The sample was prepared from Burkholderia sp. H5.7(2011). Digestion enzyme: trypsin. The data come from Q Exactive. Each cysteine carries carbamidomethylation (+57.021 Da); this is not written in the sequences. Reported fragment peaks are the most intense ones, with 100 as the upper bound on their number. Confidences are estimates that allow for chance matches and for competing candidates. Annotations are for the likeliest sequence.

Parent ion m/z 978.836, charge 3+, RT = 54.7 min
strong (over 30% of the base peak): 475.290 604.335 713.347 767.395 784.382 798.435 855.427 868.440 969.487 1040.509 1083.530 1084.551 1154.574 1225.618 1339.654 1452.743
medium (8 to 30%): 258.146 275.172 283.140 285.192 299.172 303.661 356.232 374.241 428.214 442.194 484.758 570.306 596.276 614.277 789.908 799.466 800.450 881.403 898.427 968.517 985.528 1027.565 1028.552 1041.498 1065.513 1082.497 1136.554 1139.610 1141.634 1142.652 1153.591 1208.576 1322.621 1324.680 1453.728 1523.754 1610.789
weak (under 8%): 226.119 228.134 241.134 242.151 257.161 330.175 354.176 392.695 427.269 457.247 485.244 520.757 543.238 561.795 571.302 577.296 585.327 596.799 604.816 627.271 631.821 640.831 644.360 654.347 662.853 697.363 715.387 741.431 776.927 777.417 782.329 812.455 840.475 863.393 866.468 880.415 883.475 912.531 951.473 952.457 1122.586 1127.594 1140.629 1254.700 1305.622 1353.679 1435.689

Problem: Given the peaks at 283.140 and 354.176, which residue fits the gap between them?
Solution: The step is 71.036; alanine (A) has residue mass 71.037 and matches it.

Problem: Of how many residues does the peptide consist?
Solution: 29 residues.

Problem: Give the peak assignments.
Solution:
y10 1154.574
y12 1339.654
y8 969.487
y9 1083.530
y11 1225.618
b17^2+ 798.435
b18^2+ 855.427
y7 868.440
y6 767.395
y4 475.290
b12 1040.509
y13 1452.743
b23^2+ 1084.551
y5 604.335
y3 374.241
y15 1610.789
b10 898.427
b13 1153.591
y2 275.172
y2-17 258.146
b13-17 1136.554
internal PAGSE 442.194
y12-17 1322.621
b3 283.140
b17-17^2+ 789.908
b10-17 881.403
internal LK(+43.01) 285.192
b14 1324.680
y11-17 1208.576
y14 1523.754
y9-18 1065.513
internal ALN 299.172
y3-18 356.232
b15-18^2+ 697.363
internal PAG 226.119
y8-18 951.473
y8^2+ 485.244
b4 354.176
y13-17 1435.689
b10-18 880.415
y2-18 257.161
y8-17 952.457
internal AVA 242.151
internal LN 228.134
b14^2+ 662.853
b9-17 782.329
internal AALK(+43.01) 427.269
internal PAGSET 543.238
b7 627.271

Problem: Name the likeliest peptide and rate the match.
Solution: NAPAGSETAVAALK(+43.01)SALNAANTTYETVQK, very likely

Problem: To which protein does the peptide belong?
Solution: Phasin (PHA-granule associated protein) (VL15_23155, A0A0J5WHF0, Burkholderia cepacia), residues 123 to 151; the same sequence is also encoded elsewhere (other genes: 4).

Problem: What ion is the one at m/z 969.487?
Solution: m/z 969.487 is y8: the last 8 residues (TTYETVQK), charge 1+.